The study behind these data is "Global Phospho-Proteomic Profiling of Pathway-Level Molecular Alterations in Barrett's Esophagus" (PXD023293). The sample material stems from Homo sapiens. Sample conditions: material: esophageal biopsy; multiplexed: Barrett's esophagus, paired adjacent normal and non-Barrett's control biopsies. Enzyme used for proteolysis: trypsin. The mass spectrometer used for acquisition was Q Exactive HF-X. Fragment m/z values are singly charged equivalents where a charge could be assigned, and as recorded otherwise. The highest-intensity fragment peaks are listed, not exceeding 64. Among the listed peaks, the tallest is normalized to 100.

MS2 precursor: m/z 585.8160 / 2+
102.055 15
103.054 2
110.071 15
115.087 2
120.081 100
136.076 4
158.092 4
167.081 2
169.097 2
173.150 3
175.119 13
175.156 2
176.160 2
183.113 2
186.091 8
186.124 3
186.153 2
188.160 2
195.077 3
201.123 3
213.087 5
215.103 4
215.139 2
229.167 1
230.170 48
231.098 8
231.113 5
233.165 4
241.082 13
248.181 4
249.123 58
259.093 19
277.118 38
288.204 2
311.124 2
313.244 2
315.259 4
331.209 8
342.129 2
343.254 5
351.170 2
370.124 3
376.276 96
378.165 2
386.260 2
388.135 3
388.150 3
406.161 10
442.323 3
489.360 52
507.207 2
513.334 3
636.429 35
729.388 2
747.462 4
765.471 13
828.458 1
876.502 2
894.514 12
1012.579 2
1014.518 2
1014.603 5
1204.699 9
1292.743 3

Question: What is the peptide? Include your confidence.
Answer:
  FEEEFIK[TMT6plex] (confidence 98%)

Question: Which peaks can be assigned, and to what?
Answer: 376.276 -> y1 | 489.360 -> y2 | 636.429 -> y3 | 765.471 -> y4 | 894.514 -> y5 | 277.118 -> b2 | 406.161 -> b3 | 747.462 -> y4-H2O | 876.502 -> y5-H2O | 388.150 -> b3-H2O | 249.123 -> a2 | 378.165 -> a3 | 231.098 -> internal-EE-CO | 241.082 -> internal-EE-H2O | 259.093 -> internal-EE | 370.124 -> internal-EEE-H2O | 388.135 -> internal-EEE | 102.055 -> E immonium | 120.081 -> F immonium | 230.170 -> tag ion

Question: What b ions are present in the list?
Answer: b2 and b3.

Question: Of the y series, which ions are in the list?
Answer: y1, y2, y3, y4 and y5.